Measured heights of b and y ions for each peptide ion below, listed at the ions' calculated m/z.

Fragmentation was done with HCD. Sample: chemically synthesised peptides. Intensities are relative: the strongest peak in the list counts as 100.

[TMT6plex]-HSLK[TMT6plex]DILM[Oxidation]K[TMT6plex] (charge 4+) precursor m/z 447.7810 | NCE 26
184.118: 4 [b1^2]
227.634: 5 [b2^2]
262.159: 2 [y2^2]
284.176: 2 [b3^2]
308.873: 13 [b4^3]
318.701: 3 [y3^2]
347.215: 100 [b5^3]
367.229: 10 [b1]
376.276: 22 [y1]
384.910: 4 [b6^3]
454.261: 8 [b2]

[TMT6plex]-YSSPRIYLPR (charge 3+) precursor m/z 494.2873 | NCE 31
175.119: 100 [y1]
272.172: 63 [y2]
274.663: 1 [y4^2]
385.256: 39 [y3]
393.234: 32 [b1]
409.256: 1 [y6^2]
410.729: 85 [b5^2]
457.782: 28 [y7^2]
467.271: 27 [b6^2]
480.266: 49 [b2]
501.298: 9 [y8^2]

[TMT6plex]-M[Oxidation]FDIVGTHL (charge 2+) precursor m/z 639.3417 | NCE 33
132.102: 3 [y1]
269.161: 100 [y2]
370.208: 12 [y3]
377.206: 7 [b1]
427.230: 22 [y4]
524.274: 4 [b2]
526.298: 11 [y5]
573.794: 15 [b8^2]
752.385: 29 [b4]
851.453: 16 [b5]
908.475: 21 [b6]
1009.523: 36 [b7]

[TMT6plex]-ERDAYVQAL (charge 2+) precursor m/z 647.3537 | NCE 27
132.102: 6 [y1]
203.139: 12 [y2]
331.198: 9 [y3]
351.193: 2 [b4^2]
359.213: 2 [b1]
430.266: 2 [y4]
432.724: 5 [b5^2]
468.251: 4 [y8^2]
482.258: 12 [b6^2]
546.288: 100 [b7^2]
581.806: 98 [b8^2]
630.341: 17 [b3]
664.366: 4 [y6]
701.378: 1 [b4]
864.441: 3 [b5]
963.510: 9 [b6]
1091.568: 6 [b7]
1162.605: 1 [b8]

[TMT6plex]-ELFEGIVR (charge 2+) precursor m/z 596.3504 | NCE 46
175.119: 100 [y1]
274.187: 10 [y2]
359.213: 76 [b1]
387.271: 3 [y3]
444.293: 61 [y4]
472.297: 70 [b2]
573.336: 7 [y5]
619.365: 52 [b3]
720.404: 22 [y6]
748.408: 42 [b4]
805.429: 77 [b5]
833.488: 19 [y7]
918.513: 5 [b6]

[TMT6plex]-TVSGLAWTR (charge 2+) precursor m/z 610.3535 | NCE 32
175.119: 50 [y1]
276.167: 3 [y2]
331.218: 23 [b1]
430.286: 14 [b2]
462.246: 5 [y3]
517.318: 8 [b3]
533.283: 4 [y4]
574.340: 17 [b4]
646.367: 4 [y5]
687.424: 44 [b5]
703.389: 12 [y6]
758.461: 100 [b6]
790.421: 29 [y7]
889.489: 36 [y8]
944.540: 24 [b7]
1045.588: 20 [b8]

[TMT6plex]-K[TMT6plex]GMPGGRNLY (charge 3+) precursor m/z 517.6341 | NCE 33
182.081: 37 [y1]
294.218: 16 [b1^2]
295.165: 4 [y2]
322.728: 19 [b2^2]
388.249: 100 [b3^2]
388.706: 9 [y7^2]
465.286: 10 [b5^2]
493.797: 17 [b6^2]
679.352: 5 [y6]
775.490: 7 [b3]
776.405: 66 [y7]
964.467: 7 [y9]

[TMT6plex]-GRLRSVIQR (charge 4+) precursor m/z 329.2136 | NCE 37
175.119: 100 [y1]
222.150: 26 [b2^2]
238.164: 23 [b4^3]
267.175: 12 [b5^3]
278.692: 4 [b3^2]
300.198: 7 [b6^3]
303.178: 78 [y2]
337.892: 4 [b7^3]
356.743: 8 [b4^2]
400.259: 4 [b5^2]
416.262: 58 [y3]
436.277: 15 [y7^2]
443.293: 6 [b2]
449.793: 10 [b6^2]
515.330: 14 [y4]
556.377: 8 [b3]
602.362: 23 [y5]

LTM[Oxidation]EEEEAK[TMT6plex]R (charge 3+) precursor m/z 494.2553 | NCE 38
175.119: 31 [y1]
215.139: 12 [b2]
302.211: 17 [y3^2]
366.732: 15 [y4^2]
431.253: 24 [y5^2]
495.775: 40 [y6^2]
560.296: 100 [y7^2]
633.813: 54 [y8^2]
684.337: 46 [y9^2]

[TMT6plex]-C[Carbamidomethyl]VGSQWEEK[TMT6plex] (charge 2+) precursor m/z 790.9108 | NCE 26
376.276: 76 [y1]
390.201: 100 [b1]
489.269: 48 [b2]
505.318: 59 [y2]
633.323: 16 [b4]
634.361: 35 [y3]
761.381: 35 [b5]
820.440: 43 [y4]
947.461: 28 [b6]
948.499: 21 [y5]
1076.503: 47 [b7]
1092.552: 91 [y7]
1191.621: 42 [y8]
1205.546: 56 [b8]

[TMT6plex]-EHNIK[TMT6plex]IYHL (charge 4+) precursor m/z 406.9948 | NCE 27
132.102: 18 [y1]
248.639: 44 [b2^2]
269.161: 37 [y2]
305.661: 77 [b3^2]
359.213: 41 [b1]
360.890: 100 [b5^3]
362.203: 15 [b4^2]
398.585: 73 [b6^3]
422.922: 3 [y8^3]
432.224: 10 [y3]
451.787: 62 [y5^2]
452.940: 18 [b7^3]
496.272: 43 [b2]
498.626: 17 [b8^3]
508.329: 27 [y6^2]
540.832: 20 [b5^2]
545.308: 9 [y4]
565.350: 33 [y7^2]
597.374: 21 [b6^2]
610.315: 14 [b3]
678.906: 33 [b7^2]

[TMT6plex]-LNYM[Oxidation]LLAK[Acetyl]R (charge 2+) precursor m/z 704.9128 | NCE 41
175.119: 100 [y1]
343.254: 65 [b1]
345.224: 9 [y2]
416.262: 17 [y3]
457.297: 64 [b2]
529.346: 12 [y4]
620.361: 44 [b3]
642.430: 19 [y5]
767.396: 14 [b4]
789.465: 2 [y6]
880.480: 9 [b5]
993.564: 3 [b6]
1064.601: 2 [b7]
1234.707: 2 [b8]

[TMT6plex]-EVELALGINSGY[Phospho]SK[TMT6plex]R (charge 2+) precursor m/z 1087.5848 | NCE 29
175.119: 31 [y1]
359.213: 39 [b1]
458.281: 42 [b2]
532.377: 9 [y2]
587.324: 74 [b3]
619.409: 11 [y3]
700.408: 76 [b4]
771.445: 92 [b5]
794.427: 7 [y12^2]
858.948: 9 [y13^2]
884.529: 100 [b6]
908.482: 33 [y14^2]
919.460: 8 [y5]
941.551: 41 [b7]
1000.529: 11 [b14^2]
1006.492: 22 [y6]
1054.635: 37 [b8]
1120.535: 36 [y7]
1168.677: 14 [b9]
1233.619: 16 [y8]
1290.641: 51 [y9]
1403.724: 21 [y10]
1587.846: 9 [y12]

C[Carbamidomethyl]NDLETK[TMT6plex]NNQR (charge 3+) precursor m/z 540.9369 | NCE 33
175.119: 10 [y1]
275.081: 16 [b2]
390.108: 22 [b3]
444.764: 11 [y5^2]
495.288: 62 [y6^2]
531.263: 17 [y4]
559.809: 100 [y7^2]
616.351: 64 [y8^2]
673.865: 94 [y9^2]
730.886: 32 [y10^2]